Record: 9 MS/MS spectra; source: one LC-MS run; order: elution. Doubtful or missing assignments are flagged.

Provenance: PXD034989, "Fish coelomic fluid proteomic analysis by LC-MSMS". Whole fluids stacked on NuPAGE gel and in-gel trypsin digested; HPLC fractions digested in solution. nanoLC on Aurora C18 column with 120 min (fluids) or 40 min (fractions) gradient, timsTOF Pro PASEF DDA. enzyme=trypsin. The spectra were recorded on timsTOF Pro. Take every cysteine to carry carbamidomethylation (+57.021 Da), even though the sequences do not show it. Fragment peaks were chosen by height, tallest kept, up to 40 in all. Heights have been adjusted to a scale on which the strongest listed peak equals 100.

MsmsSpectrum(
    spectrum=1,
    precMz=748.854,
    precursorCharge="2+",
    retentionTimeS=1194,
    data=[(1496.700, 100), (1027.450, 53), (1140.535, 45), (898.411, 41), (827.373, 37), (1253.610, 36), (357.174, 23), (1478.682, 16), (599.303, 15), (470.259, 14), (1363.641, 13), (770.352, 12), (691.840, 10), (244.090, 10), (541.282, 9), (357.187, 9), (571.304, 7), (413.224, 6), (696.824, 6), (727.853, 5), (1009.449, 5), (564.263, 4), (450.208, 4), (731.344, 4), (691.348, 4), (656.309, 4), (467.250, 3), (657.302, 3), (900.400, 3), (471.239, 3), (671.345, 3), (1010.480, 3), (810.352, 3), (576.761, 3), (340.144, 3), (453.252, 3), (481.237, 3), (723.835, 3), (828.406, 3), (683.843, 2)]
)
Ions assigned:
ion	m/z
b2+	244.090
b3+	357.174
y3+	413.224
b4+	470.259
y4+	541.282
a5+	571.304
b5+	599.303
y5+	656.309
y12++	691.348
y6+	770.352
y7-NH3+	810.352
y7+	827.373
y8+	898.411
y9-H2O+	1009.449
y9+	1027.450
y10+	1140.535
y11+	1253.610
precursor+	1496.700
Potential peptides:
  DQLLEAGNDQTHR (very strong)
Share of listed intensity explained: 80%
Precursor neutral mass: 1495.693 Da
Order not fixed by the main ion series: T11-R13

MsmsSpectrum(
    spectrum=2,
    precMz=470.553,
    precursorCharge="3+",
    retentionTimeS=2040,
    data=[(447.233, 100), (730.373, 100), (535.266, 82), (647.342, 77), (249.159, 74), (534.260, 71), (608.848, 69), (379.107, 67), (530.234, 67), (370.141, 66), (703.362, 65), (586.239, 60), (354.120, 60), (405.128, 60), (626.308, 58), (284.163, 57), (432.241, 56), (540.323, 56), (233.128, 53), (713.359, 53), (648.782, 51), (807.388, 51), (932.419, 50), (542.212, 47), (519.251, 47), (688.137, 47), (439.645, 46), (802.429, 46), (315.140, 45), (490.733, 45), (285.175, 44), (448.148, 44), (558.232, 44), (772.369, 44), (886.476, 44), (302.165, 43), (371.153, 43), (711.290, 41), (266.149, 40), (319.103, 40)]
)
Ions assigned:
ion	m/z
y3+	447.233
y4+	534.260
y5+	647.342
y11++	648.782
y8-CH4SO+	886.476
Potential peptides:
  ICADGVM[Oxidation]LSYHK (strong)
Share of listed intensity explained: 15%
Precursor neutral mass: 1408.637 Da
Order not fixed by the main ion series: C2-M7, Y10-K12

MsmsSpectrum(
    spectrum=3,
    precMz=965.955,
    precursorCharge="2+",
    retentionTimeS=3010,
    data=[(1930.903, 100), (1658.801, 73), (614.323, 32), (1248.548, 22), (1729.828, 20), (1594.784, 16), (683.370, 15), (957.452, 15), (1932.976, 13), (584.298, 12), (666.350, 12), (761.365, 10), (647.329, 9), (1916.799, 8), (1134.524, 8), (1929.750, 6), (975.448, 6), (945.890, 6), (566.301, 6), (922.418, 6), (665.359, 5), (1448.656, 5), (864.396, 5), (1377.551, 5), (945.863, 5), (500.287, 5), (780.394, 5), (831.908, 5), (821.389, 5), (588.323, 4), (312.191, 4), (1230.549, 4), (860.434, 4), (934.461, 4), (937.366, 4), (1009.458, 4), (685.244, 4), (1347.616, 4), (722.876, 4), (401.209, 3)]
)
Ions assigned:
ion	m/z
internal-PIT	312.191
b6-H2O+	566.301
b6+	584.298
y5+	614.323
b7-H2O+	665.359
b7-NH3+	666.350
b7+	683.370
y6+	761.365
b8-H2O+	780.394
y15-NH3++	821.389
y7+	860.434
precursor-NH3++	957.452
y8+	975.448
y11-H2O+	1230.549
y11+	1248.548
y12+	1347.616
y13+	1448.656
y15+	1658.801
y16+	1729.828
precursor+	1930.903
Potential peptides:
  SNAPITVDGTDVM[Oxidation]PEVNR (very strong)
Share of listed intensity explained: 75%
Precursor neutral mass: 1929.895 Da
Order not fixed by the main ion series: S1-N2, P4-I5, D8-T10, P14-R18

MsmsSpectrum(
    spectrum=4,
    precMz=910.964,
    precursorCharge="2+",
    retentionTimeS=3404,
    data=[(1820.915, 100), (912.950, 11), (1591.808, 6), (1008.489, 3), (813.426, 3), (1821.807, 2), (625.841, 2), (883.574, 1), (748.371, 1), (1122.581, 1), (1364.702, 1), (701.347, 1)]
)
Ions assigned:
ion	m/z
b7+	813.426
y9+	1008.489
y12+	1364.702
Potential peptides:
  VEVEDKLVNEGEVSFK (weak)
Precursor neutral mass: 1819.913 Da

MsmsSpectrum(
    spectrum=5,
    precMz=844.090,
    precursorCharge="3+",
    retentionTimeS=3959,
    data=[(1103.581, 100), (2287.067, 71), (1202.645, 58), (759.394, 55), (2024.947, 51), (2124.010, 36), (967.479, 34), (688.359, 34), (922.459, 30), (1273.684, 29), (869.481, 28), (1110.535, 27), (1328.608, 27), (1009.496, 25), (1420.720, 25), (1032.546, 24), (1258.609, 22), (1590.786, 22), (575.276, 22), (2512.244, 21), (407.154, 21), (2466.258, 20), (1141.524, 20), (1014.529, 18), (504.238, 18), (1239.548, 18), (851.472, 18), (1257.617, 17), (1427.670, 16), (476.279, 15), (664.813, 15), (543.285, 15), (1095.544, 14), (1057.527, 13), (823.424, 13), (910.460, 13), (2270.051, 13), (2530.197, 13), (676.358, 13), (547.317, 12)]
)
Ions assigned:
ion	m/z
y4+	504.238
b10-H2O++	543.285
y5+	575.276
y12++	664.813
y6+	688.359
y7+	759.394
b8-H2O+	851.472
b8+	869.481
y8+	922.459
y9+	1009.496
b9-H2O+	1014.529
b9+	1032.546
b10+	1103.581
y10+	1110.535
b11+	1202.645
b12+	1273.684
y12+	1328.608
b13+	1420.720
y13+	1427.670
b15-H2O+	1590.786
Potential peptides:
  RLPSLTNSYAVAM[Oxidation]TSYALANENK (very strong)
Share of listed intensity explained: 57%
Precursor neutral mass: 2529.248 Da
Order not fixed by the main ion series: R1-S8, N20-K23
Probable second peptide in the scan: NEYVLNDHGVMYQGSFEAVTTR (3+, m/z 844.06): b3+ 407.154, y4+ 476.279, y5+ 547.317, y6+ 676.358, y7+ 823.424, y8+ 910.460, y9+ 967.479, y10+ 1095.544, b10+ 1141.524, y11+ 1258.609, y18+ 2024.947, y19+ 2124.010, y20+ 2287.067

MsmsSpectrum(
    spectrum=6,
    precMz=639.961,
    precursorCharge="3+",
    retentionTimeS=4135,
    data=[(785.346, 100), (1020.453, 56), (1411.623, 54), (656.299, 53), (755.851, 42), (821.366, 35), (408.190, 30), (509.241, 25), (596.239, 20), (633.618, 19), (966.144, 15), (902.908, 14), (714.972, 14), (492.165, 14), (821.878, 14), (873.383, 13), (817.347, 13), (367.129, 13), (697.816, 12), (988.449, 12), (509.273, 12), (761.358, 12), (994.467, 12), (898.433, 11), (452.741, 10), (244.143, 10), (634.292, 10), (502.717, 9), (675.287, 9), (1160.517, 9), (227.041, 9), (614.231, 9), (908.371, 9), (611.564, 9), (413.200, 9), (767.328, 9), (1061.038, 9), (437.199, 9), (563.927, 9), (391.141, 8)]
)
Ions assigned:
ion	m/z
b3+	408.190
b7++	437.199
y4+	509.241
precursor-NH3+++	634.292
y5+	656.299
y11-NH3++	697.816
b12++	755.851
y6-H2O+	767.328
y6+	785.346
y13++	821.366
b7+	873.383
y7+	898.433
y14++	902.908
b8+	1020.453
y9+	1160.517
y11+	1411.623
Potential peptides:
  LYMVHNDFIEFTCTK (very strong)
Share of listed intensity explained: 63%
Precursor neutral mass: 1916.861 Da
Order not fixed by the main ion series: H5-N6, C13-K15

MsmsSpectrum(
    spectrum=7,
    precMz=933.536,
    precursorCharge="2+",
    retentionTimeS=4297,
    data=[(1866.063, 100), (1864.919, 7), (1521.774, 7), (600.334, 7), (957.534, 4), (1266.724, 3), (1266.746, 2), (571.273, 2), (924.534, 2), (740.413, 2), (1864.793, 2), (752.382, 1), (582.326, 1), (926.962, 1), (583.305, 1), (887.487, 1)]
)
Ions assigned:
ion	m/z
b5-H2O+	582.326
b5-NH3+	583.305
b5+	600.334
precursor-H2O++	924.534
y8+	957.534
y11+	1266.746
precursor+	1866.063
Potential peptides:
  KTQLEPLVAQIQEQLK (weak)
Precursor neutral mass: 1865.057 Da

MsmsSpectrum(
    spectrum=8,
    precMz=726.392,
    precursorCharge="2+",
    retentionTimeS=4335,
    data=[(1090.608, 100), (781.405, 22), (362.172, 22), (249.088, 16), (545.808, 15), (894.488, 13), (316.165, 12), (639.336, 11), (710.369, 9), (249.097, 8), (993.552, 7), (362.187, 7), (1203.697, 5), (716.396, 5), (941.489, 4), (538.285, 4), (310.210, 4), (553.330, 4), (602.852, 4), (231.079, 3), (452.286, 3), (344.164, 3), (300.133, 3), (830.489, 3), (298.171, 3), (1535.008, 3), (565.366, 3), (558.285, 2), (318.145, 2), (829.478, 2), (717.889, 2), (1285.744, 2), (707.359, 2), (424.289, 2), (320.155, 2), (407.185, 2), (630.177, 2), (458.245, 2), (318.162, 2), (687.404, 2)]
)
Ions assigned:
ion	m/z
b2-H2O+	231.079
b2+	249.088
internal-LPV	310.210
b3-H2O+	344.164
b3+	362.172
internal-PVIAA	452.286
y4+	538.285
y10++	545.808
internal-PVIAAT	553.330
y5+	639.336
y6+	710.369
y7+	781.405
y8+	894.488
y9+	993.552
y10+	1090.608
y11+	1203.697
Potential peptides:
  M[Oxidation]TLPVIAATYLDK (very strong)
Share of listed intensity explained: 75%
Precursor neutral mass: 1450.769 Da
Order not fixed by the main ion series: M1-T2, Y10-K13

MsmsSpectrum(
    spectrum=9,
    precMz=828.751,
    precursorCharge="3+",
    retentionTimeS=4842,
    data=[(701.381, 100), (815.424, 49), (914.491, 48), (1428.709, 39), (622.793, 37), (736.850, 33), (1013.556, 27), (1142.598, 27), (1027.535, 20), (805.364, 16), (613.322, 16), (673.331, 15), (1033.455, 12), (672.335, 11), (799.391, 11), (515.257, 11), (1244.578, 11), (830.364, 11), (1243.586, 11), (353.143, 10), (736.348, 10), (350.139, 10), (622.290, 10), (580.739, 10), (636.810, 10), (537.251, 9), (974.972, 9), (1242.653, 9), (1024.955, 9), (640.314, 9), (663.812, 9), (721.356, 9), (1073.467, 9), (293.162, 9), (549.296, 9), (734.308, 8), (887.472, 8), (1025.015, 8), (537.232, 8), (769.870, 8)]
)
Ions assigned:
ion	m/z
b9++	537.251
b11++	622.290
y7+	701.381
b13++	736.348
y8+	815.424
y9+	914.491
y19++	974.972
y10+	1013.556
b9+	1073.467
y11+	1142.598
b11+	1243.586
Potential peptides:
  YFKPGMSFDVAVEVVNPDGTLAK (strong)
Share of listed intensity explained: 44%
Precursor neutral mass: 2483.231 Da
Order not fixed by the main ion series: Y1-P4, G5-D9, V10-A11, P17-K23